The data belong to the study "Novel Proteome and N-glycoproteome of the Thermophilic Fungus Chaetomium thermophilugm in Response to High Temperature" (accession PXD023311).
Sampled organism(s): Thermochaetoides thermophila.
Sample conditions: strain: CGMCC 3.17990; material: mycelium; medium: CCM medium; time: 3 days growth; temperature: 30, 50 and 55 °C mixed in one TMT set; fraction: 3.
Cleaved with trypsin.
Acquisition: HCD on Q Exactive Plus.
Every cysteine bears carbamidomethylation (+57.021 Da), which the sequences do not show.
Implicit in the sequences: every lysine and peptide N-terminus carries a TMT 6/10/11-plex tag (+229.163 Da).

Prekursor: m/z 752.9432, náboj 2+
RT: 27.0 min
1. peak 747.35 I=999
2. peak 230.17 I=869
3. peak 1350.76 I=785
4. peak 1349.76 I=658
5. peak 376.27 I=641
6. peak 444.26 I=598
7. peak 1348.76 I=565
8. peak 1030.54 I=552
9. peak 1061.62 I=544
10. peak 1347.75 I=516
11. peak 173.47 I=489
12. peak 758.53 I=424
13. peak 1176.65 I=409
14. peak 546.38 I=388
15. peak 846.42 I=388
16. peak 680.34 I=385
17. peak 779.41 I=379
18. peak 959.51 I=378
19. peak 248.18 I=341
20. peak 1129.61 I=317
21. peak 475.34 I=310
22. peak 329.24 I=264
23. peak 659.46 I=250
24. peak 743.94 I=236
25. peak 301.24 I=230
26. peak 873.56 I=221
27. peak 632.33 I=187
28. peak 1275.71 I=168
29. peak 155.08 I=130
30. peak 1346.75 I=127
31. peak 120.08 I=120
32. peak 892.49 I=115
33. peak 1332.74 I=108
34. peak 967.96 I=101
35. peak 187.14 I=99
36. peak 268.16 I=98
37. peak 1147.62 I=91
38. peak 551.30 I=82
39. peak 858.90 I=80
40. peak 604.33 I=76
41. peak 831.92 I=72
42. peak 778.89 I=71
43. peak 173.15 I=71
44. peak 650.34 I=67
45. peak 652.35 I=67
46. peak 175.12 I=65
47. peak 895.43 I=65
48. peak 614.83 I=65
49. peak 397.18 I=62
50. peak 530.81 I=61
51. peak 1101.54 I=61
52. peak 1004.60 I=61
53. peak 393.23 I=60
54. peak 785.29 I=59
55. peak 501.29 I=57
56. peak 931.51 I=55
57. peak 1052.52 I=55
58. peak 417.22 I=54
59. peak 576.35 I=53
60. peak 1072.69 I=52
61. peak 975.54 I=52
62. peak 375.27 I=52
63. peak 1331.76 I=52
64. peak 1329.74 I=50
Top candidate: VN(+0.98)GMDVLAVK (prob. 0.99)
PTMs: deamidation on N2
Chemical formula: C61[13C]8H119N13[15N]2O19S
Calculated mass: 1503.8736 Da
Error: -1.2 ppm
Intensity explained: 56%
Backbone bonds with an ion: 9 of 9
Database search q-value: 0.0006
From protein: Pyruvate dehydrogenase E1 component subunit alpha, mitochondrial (CTHT_0069820, G0SHF3)
Protein positions: 273-282
Observed mass: 1503.872 Da
Peak annotations:
b5 747.35
intact tag 230.17
y1 376.27
b2 444.26
b8 1030.54
y8 1061.62
y5 758.53
y9 1176.65
y3 546.38
b6 846.42
b7 959.51
b9 1129.61
y2 475.34
b1 329.24
y4 659.46
precursor-H2O++ 743.94
a1 301.24
y6 873.56
b4 632.33
a4 604.33
y7 1004.60
b3 501.29
a7 931.51